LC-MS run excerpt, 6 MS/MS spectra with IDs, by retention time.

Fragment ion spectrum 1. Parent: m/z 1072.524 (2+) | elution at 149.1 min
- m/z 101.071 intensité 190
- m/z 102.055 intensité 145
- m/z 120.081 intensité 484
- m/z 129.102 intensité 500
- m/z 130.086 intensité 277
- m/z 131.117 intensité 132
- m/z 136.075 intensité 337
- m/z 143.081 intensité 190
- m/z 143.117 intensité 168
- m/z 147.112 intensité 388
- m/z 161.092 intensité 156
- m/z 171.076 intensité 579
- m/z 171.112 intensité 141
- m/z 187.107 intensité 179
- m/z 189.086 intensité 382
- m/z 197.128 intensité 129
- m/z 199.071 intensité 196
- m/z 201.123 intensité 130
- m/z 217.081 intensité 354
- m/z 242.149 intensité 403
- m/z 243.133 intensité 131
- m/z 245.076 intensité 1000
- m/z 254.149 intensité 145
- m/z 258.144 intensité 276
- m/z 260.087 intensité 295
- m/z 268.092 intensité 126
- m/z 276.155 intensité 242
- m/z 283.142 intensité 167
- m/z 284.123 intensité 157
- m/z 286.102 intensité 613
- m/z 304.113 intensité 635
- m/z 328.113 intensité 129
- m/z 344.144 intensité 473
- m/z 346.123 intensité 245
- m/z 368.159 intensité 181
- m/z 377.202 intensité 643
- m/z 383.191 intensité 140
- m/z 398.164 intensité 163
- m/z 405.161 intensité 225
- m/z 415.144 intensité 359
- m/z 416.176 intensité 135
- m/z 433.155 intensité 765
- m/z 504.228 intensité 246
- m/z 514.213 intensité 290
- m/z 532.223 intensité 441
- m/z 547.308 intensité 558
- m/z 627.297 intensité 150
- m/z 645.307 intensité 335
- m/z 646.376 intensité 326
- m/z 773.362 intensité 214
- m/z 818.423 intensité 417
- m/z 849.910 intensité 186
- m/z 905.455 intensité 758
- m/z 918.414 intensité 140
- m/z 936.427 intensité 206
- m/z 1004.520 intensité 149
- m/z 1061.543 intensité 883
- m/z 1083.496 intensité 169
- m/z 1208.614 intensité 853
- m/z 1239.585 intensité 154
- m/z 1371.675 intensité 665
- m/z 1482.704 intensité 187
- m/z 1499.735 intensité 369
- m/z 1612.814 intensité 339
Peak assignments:
ion	m/z
y1	147.112
y2	276.155
y3	377.202
y5	547.308
y6	646.376
y8	818.423
y9	905.455
y10	1004.520
y11	1061.543
y12	1208.614
y13	1371.675
y14	1499.735
y15	1612.814
b2	189.086
b3	304.113
b4	433.155
b5	532.223
b6	645.307
b7	773.362
b8	936.427
b9	1083.496
b11	1239.585
y1-H2O	129.102
y1-NH3	130.086
y2-H2O	258.144
y14-NH3	1482.704
b2-H2O	171.076
b3-H2O	286.102
b4-H2O	415.144
b5-H2O	514.213
b6-H2O	627.297
b8-H2O	918.414
a2	161.092
a4	405.161
a5	504.228
int GL-CO	143.117
int GL	171.112
int VS	187.107
int TD-H2O	199.071
int TD	217.081
int LQ	242.149
int DE	245.076
int SGD	260.087
int TDE-H2O	328.113
int DEV	344.144
int TDE	346.123
int YFG	368.159
immonium Q	101.071
immonium E	102.055
immonium F	120.081
immonium Y	136.075
Candidate peptides: {"STDEVLQYFGVSGDVGLTEK": "99%"}
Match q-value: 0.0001

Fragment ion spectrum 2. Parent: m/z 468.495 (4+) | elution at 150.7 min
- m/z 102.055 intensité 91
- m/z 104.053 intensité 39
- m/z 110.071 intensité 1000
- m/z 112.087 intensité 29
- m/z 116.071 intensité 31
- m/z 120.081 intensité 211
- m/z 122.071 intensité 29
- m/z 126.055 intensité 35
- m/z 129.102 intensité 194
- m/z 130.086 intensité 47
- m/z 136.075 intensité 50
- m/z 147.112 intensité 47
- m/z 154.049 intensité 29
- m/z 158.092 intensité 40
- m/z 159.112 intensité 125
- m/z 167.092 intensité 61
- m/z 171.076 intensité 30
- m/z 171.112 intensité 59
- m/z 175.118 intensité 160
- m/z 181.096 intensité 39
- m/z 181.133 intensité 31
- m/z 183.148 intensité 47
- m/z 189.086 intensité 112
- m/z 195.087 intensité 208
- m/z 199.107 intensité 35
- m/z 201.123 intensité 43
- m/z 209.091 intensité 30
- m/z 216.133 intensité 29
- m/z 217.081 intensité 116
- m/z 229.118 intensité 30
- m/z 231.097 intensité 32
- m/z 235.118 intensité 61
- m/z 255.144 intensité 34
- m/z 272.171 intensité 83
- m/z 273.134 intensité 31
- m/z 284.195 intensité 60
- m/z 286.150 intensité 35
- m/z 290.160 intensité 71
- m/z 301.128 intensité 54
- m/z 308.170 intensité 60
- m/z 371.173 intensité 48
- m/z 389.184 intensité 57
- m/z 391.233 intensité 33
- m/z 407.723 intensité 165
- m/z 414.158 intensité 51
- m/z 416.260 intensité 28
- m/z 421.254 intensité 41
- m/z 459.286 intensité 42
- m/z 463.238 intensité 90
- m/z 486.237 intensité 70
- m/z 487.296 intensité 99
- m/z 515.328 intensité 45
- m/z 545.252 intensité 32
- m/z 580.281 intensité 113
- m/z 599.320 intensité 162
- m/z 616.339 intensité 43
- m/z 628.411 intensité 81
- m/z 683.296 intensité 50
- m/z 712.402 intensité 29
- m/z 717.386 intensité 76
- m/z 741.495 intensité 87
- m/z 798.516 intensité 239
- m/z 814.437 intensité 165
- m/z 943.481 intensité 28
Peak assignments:
ion	m/z
y1	175.118
y2	272.171
y4	487.296
y5	616.339
y6	717.386
y7	814.437
y7++	407.723
y8	943.481
y10++	580.281
b3	389.184
b4	486.237
b5	599.320
b6	712.402
y1-NH3	158.092
y2-NH3	255.144
y8-H2O++	463.238
b3-H2O	371.173
immonium E	102.055
immonium M	104.053
immonium R-NH3	112.087
Candidate peptides: {"KMEPLLSEEPTESKPR": "99%"}
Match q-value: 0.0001
Probably mixed in: HGLLVLQR/2 at m/z 468.29, with b2 195.087, b3 308.170, y3 416.260, b4 421.254, y4 515.328, y5 628.411, y6 741.495, y7 798.516

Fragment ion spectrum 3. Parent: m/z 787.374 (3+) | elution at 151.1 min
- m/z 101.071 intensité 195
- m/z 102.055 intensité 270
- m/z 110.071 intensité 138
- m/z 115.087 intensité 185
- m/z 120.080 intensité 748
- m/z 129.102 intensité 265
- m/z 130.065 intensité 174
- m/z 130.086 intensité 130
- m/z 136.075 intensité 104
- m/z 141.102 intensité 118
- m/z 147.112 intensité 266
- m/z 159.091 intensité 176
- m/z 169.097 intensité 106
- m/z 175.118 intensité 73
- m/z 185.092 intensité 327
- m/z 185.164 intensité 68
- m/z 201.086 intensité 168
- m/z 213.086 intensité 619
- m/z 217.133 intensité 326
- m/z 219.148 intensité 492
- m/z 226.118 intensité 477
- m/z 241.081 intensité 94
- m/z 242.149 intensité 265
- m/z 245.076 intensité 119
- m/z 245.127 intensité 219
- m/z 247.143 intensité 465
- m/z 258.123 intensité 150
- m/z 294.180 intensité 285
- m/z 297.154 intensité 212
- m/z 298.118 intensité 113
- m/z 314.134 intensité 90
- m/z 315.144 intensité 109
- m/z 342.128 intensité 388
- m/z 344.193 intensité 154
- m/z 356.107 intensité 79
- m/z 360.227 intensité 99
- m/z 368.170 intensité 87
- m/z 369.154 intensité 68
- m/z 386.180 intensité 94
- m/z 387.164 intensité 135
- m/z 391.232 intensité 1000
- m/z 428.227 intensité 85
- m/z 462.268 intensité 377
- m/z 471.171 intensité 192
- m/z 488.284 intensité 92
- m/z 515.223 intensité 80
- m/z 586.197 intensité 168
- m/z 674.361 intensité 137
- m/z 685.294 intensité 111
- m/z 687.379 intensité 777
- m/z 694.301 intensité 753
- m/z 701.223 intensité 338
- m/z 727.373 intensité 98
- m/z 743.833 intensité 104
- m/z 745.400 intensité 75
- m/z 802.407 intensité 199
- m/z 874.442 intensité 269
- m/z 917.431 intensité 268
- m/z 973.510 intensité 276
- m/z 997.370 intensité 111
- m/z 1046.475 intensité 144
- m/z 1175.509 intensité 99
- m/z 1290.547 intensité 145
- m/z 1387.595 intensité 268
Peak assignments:
ion	m/z
y1	147.112
y2	294.180
y3	391.232
y4	462.268
y6	687.379
y6++	344.193
y7	802.407
y8	917.431
y9	1046.475
y10	1175.509
y11	1290.547
y12	1387.595
y12++	694.301
y13++	743.833
b2	247.143
b3	360.227
b4	488.284
b5	674.361
b6	745.400
b7	874.442
b8	973.510
y1-H2O	129.102
y1-NH3	130.086
y9-NH3++	515.223
y12-H2O++	685.294
a2	219.148
int AP-CO	141.102
int AP	169.097
int PD-CO	185.092
int AE	201.086
int PD	213.086
int PF-CO	217.133
int PQ	226.118
int IQ	242.149
int DE	245.076
int PF	245.127
int WA	258.123
int PQA	297.154
int QW	315.144
int PDE	342.128
int WAE-H2O	369.154
int QWA	386.180
int WAE	387.164
int IQW	428.227
int PDEE	471.171
int PDEED	586.197
int PDEEDD	701.223
immonium Q	101.071
immonium E	102.055
immonium F	120.080
immonium W	159.091
Candidate peptides: {"FVIQWAEVPDEEDDPQAPFK": "99%"}
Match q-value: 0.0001

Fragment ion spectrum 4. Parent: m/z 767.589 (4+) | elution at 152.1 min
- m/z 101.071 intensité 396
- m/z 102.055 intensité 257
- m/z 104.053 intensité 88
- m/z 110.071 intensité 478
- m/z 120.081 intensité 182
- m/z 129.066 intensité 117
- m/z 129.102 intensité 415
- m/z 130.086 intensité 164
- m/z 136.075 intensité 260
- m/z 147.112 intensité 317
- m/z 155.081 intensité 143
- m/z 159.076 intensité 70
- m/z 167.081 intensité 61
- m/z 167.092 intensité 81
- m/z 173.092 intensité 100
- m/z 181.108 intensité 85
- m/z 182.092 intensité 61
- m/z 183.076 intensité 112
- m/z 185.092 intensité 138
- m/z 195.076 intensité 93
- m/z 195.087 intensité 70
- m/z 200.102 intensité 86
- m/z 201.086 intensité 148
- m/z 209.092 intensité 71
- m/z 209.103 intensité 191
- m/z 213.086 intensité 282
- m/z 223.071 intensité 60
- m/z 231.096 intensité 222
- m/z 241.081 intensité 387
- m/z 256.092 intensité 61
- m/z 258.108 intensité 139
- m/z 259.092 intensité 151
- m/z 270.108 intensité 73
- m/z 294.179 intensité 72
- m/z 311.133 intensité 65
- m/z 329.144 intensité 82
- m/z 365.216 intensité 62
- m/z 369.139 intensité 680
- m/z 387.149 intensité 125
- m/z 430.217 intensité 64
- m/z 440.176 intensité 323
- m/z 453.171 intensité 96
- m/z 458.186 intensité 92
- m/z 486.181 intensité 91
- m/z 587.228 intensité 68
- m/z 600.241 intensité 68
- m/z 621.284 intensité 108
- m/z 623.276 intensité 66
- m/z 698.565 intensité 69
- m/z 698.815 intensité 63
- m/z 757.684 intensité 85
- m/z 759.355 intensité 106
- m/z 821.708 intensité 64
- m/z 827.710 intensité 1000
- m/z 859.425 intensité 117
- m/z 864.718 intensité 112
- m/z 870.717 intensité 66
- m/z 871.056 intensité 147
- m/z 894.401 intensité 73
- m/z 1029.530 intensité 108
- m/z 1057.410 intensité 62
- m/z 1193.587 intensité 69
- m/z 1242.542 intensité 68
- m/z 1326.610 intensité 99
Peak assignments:
ion	m/z
y1	147.112
y7	859.425
y7++	430.217
y9	1029.530
y23+++	827.710
y24+++	870.717
y25+++	894.401
b2	259.092
b3	387.149
b4	458.186
b5	587.228
y1-H2O	129.102
y1-NH3	130.086
b2-H2O	241.081
b3-H2O	369.139
b4-H2O	440.176
a1	102.055
a2	231.096
int GT	159.076
int GH-CO	167.092
int AE-CO	173.092
int AE-H2O	183.076
int PD-CO	185.092
int GH	195.087
int QA	200.102
int AE	201.086
int PD	213.086
int EQ	258.108
int PDG	270.108
int EQA-H2O	311.133
int EQA	329.144
int GHEE	453.171
int PDGTD	486.181
immonium Q	101.071
immonium M	104.053
immonium H	110.071
immonium F	120.081
immonium Y	136.075
y24+++ 13C	871.056
Candidate peptides: {"EEQAEPDGTDDAEKASAMYGIGHEEFLK": "90%"}
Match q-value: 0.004

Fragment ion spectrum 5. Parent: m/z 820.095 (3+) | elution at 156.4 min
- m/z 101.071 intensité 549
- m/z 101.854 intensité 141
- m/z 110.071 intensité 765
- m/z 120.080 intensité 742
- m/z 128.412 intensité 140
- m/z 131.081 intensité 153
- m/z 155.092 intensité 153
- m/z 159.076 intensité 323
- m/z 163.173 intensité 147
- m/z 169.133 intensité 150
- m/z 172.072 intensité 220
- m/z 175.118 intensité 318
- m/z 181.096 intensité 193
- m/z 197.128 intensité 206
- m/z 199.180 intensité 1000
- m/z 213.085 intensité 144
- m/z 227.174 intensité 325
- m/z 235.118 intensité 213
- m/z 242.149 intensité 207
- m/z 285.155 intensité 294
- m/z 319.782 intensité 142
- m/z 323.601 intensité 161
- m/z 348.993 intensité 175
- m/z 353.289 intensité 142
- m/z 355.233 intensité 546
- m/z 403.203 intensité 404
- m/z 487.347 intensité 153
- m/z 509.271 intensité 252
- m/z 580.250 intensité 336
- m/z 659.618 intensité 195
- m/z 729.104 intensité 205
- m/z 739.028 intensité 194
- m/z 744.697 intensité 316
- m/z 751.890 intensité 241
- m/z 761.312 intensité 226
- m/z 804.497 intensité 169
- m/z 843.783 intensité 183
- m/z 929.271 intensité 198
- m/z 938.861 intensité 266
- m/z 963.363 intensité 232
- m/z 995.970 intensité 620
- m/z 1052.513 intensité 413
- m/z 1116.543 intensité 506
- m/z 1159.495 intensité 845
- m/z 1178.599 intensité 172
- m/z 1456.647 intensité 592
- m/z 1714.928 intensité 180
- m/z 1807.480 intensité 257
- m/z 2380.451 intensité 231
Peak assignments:
ion	m/z
y1	175.118
y3	403.203
y6	761.312
y8	963.363
y10	1159.495
y10++	580.250
y13	1456.647
y18++	995.970
y19++	1052.513
y20++	1116.543
y20+++	744.697
b2	227.174
b3	355.233
a2	199.180
int VP-CO	169.133
int GN	172.072
int VP	197.128
int HP	235.118
int IQ	242.149
int IGN	285.155
immonium Q	101.071
immonium H	110.071
Candidate peptides: {"LIQIGNIIHPTVPVSDNEDNNR": "90%"}
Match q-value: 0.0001

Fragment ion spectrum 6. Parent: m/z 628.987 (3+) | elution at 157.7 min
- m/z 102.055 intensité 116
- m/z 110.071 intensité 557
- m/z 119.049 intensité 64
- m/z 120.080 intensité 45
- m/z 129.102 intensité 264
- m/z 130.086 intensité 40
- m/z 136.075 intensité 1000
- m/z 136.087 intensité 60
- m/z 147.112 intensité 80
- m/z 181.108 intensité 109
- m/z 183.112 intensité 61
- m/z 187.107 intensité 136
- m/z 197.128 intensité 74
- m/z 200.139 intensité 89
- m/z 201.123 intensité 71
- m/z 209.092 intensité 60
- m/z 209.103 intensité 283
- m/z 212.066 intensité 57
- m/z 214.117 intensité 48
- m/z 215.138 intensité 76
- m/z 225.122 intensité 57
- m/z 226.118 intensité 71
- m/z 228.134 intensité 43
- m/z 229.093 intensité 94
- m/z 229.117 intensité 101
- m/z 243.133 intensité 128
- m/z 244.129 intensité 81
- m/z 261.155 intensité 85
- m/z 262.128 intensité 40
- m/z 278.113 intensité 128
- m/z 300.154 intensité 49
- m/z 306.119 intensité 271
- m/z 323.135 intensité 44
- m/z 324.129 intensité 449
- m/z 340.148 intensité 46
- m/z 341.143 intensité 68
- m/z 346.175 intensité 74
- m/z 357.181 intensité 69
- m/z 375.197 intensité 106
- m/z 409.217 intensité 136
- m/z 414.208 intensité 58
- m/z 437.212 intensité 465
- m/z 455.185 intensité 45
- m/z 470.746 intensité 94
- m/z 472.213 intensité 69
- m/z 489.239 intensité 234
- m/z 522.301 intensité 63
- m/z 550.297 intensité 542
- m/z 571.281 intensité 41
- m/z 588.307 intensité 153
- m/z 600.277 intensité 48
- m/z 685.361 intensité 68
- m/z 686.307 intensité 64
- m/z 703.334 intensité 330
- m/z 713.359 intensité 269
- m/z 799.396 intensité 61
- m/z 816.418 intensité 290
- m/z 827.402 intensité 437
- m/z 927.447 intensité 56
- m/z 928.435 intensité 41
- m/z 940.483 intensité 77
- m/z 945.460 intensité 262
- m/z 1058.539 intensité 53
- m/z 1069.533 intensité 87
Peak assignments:
ion	m/z
y1	147.112
y2	261.155
y3	375.197
y4	489.239
y5	588.307
y6	703.334
y7	816.418
y8	945.460
y9	1058.539
b2	209.103
b3	324.129
b4	437.212
b5	550.297
b6	713.359
b6++	357.181
b7	827.402
b7++	414.208
b8	940.483
b8++	470.746
b9	1069.533
y1-H2O	129.102
y1-NH3	130.086
y2-NH3	244.129
y4-NH3	472.213
y5-NH3	571.281
y6-NH3	686.307
y7-NH3	799.396
y8-H2O	927.447
y8-NH3	928.435
b3-H2O	306.119
a2	181.108
a4	409.217
a5	522.301
a6	685.361
int NL-CO	200.139
int DI-CO	201.123
int VN	214.117
int LE-CO	215.138
int LE-H2O	225.122
int NL	228.134
int NN	229.093
int DI	229.117
int LE	243.133
int YN	278.113
int ADI	300.154
immonium E	102.055
immonium H	110.071
immonium Y	136.075
Candidate peptides: {"HADILYNLELDVNNNK": "99%"}
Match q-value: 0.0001

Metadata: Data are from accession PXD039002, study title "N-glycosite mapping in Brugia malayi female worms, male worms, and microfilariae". organism=Brugia malayi. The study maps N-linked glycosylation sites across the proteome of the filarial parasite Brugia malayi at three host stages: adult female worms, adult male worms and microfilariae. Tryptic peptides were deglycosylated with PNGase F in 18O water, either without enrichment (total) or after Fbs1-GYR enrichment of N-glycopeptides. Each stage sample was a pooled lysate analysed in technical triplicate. Proteins were cut into peptides with trypsin. Analysis was carried out on Q Exactive.